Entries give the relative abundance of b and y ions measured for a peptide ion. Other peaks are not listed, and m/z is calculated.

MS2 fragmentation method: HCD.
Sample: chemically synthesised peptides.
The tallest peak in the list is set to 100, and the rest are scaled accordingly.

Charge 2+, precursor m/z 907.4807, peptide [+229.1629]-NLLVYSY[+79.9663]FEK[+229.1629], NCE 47
344.213  100 [b1]
376.276  18 [y1]
457.297  64 [b2]
505.318  6 [y2]
570.381  36 [b3]
652.387  4 [y3]
669.450  12 [b4]
832.513  2 [b5]

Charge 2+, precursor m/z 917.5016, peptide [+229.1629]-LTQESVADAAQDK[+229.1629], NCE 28
343.254  39 [b1]
376.276  100 [y1]
444.302  17 [b2]
491.303  16 [y2]
572.361  14 [b3]
619.361  15 [y3]
690.398  12 [y4]
701.403  28 [b4]
761.435  63 [y5]
788.435  15 [b5]
876.462  16 [y6]
887.504  21 [b6]
947.500  23 [y7]
958.541  13 [b7]
1046.568  6 [y8]
1073.568  38 [b8]
1133.600  13 [y9]
1144.605  8 [b9]
1215.642  6 [b10]
1262.643  6 [y10]
1343.700  3 [b11]
1390.701  3 [y11]
1458.727  15 [b12]
1491.749  8 [y12]

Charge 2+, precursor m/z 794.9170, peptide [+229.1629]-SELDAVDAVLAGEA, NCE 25
219.098  8 [y2]
276.119  12 [y3]
347.156  19 [y4]
460.240  31 [y5]
559.329  8 [b3]
674.356  12 [b4]
745.393  19 [b5]
844.461  27 [b6]
959.488  27 [b7]
1030.525  81 [b8]
1129.594  100 [b9]
1242.678  35 [b10]
1313.715  12 [b11]
1370.736  12 [b12]

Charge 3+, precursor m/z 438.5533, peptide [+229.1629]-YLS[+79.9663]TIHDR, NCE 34
175.119  40 [y1]
214.106  66 [y3(2+)]
270.648  6 [y4(2+)]
290.146  32 [y2]
393.234  33 [b1]
427.205  100 [y3]
506.318  8 [b2]
540.289  15 [y4]
641.337  1 [y5]

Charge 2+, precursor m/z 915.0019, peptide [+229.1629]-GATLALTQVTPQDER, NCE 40
175.119  49 [y1]
287.192  35 [b1]
304.162  100 [y2]
358.229  31 [b2]
419.188  5 [y3]
459.276  54 [b3]
547.247  1 [y4]
572.361  68 [b4]
643.398  87 [b5]
644.300  24 [y5]
745.348  8 [y6]
756.482  40 [b6]
844.416  6 [y7]
857.529  15 [b7]
972.474  4 [y8]
985.588  12 [b8]
1073.522  8 [y9]
1084.656  5 [b9]
1185.704  1 [b10]
1186.606  5 [y10]
1257.643  7 [y11]
1370.727  3 [y12]
1471.775  2 [y13]
1654.885  1 [b14]

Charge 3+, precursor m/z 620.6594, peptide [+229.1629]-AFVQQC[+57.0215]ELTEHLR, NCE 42
175.119  21 [y1]
213.135  3 [y3(2+)]
288.203  10 [y2]
301.207  33 [b1]
328.180  1 [y5(2+)]
425.262  20 [y3]
448.276  100 [b2]
547.344  66 [b3]
554.305  10 [y4]
655.352  24 [y5]
675.403  28 [b4]
768.436  17 [y6]
803.461  7 [b5]
897.479  10 [y7]
963.492  1 [b6]
1057.510  7 [y8]
1092.535  1 [b7]
1185.568  2 [y9]

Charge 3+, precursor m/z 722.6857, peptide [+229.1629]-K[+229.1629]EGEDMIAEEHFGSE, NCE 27
148.060  5 [y1]
235.092  8 [y2]
358.739  7 [b2(2+)]
439.182  13 [y4]
451.771  4 [b4(2+)]
509.284  41 [b5(2+)]
574.805  17 [b6(2+)]
576.241  9 [y5]
587.428  2 [b1]
631.347  26 [b7(2+)]
666.865  25 [b8(2+)]
705.284  7 [y6]
731.387  54 [b9(2+)]
795.908  100 [b10(2+)]
864.437  20 [b11(2+)]
905.364  3 [y8]
1017.562  2 [b5]
1149.488  3 [y10]

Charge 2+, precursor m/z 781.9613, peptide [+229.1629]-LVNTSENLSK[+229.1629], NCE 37
343.254  100 [b1]
376.276  36 [y1]
442.323  59 [b2]
463.308  52 [y2]
556.366  35 [b3]
576.392  23 [y3]
657.413  25 [b4]
690.435  35 [y4]
744.445  14 [b5]
819.477  14 [y5]
873.488  24 [b6]
906.509  33 [y6]
987.531  31 [b7]
1007.557  24 [y7]
1100.615  22 [b8]
1121.600  45 [y8]
1187.647  15 [b9]
1220.668  42 [y9]

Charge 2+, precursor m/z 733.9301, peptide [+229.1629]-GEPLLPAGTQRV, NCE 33
287.192  10 [b1]
416.234  100 [b2]
626.371  30 [b4]
675.391  20 [b11(2+)]
728.405  60 [y7]
739.455  70 [b5]
1051.626  60 [y10]

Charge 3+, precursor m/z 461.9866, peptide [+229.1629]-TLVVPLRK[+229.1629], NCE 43
266.692  3 [y2(2+)]
323.234  1 [y3(2+)]
331.218  42 [b1]
371.760  14 [y4(2+)]
376.276  50 [y1]
421.295  8 [y5(2+)]
444.302  100 [b2]
470.829  6 [y6(2+)]
504.842  4 [b7(2+)]
527.371  11 [y7(2+)]
532.377  2 [y2]
543.370  89 [b3]
642.439  32 [b4]
742.514  12 [y4]
841.582  5 [y5]
852.576  2 [b6]
940.651  3 [y6]

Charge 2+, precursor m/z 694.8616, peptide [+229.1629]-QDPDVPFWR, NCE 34
175.119  23 [y1]
358.229  20 [b1]
361.198  3 [y2]
473.256  100 [b2]
605.319  12 [y4]
685.335  55 [b4]
704.388  68 [y5]
784.404  14 [b5]
916.468  36 [y7]
1028.525  4 [b7]
1031.495  3 [y8]

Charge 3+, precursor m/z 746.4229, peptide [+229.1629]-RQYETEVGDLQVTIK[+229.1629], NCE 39
257.669  2 [b2(2+)]
339.200  2 [b3(2+)]
376.276  66 [y1]
386.271  6 [b1]
403.722  10 [b4(2+)]
454.245  6 [b5(2+)]
489.360  28 [y2]
514.330  2 [b2]
518.767  41 [b6(2+)]
568.301  9 [b7(2+)]
590.407  49 [y3]
596.812  8 [b8(2+)]
654.325  100 [b9(2+)]
677.393  1 [b3]
689.476  25 [y4]
710.867  8 [b10(2+)]
774.896  11 [b11(2+)]
806.436  4 [b4]
817.534  6 [y5]
907.484  2 [b5]
930.619  2 [y6]
1036.526  9 [b6]
1102.667  1 [y8]
1135.594  1 [b7]
1192.616  1 [b8]
1307.643  14 [b9]
1420.727  2 [b10]

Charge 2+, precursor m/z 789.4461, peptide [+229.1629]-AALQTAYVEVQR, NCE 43
175.119  83 [y1]
301.207  96 [b1]
303.178  16 [y2]
372.244  100 [b2]
402.246  45 [y3]
485.328  53 [b3]
531.289  12 [y4]
613.387  43 [b4]
630.357  7 [y5]
714.435  38 [b5]
785.472  54 [b6]
793.420  12 [y6]
864.457  11 [y7]
948.535  28 [b7]
965.505  11 [y8]
1047.604  8 [b8]
1093.564  10 [y9]
1206.648  11 [y10]
1277.685  11 [y11]
1403.773  4 [b11]

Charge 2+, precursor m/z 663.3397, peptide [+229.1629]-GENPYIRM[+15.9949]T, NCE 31
267.101  5 [y2]
287.192  4 [b1]
416.234  19 [b2]
423.202  3 [y3]
530.277  100 [b3]
603.811  15 [b8(2+)]
627.330  4 [b4]
790.393  42 [b5]
796.402  8 [y6]
903.477  28 [b6]
910.445  8 [y7]
1059.578  1 [b7]